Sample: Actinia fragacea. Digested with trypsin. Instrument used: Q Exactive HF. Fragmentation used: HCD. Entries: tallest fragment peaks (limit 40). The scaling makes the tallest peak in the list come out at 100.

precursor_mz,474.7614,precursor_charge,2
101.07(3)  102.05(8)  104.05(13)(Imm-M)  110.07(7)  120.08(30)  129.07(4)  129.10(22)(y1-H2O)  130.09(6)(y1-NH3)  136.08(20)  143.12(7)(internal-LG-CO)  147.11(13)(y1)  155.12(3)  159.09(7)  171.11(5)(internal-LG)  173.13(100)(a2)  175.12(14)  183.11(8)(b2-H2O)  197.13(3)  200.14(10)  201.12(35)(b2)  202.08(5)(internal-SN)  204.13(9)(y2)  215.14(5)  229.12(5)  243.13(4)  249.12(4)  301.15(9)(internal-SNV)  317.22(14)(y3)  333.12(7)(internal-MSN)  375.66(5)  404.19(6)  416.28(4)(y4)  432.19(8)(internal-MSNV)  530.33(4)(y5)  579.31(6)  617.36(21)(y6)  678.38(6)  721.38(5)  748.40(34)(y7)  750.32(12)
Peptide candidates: {"SLMSNVLGK": "99%"}
Mods: none; Elemental formula: C40H73N11O13S; Monoisotopic mass: 947.5110 Da; Precursor error: -2.9 ppm; Explained intensity: 66%; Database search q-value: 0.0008; Protein: Alpha-mannosidase (LOC116289045, A0A6P8HGV7); Position in protein: 443-451; Termini: one end was not made by the enzyme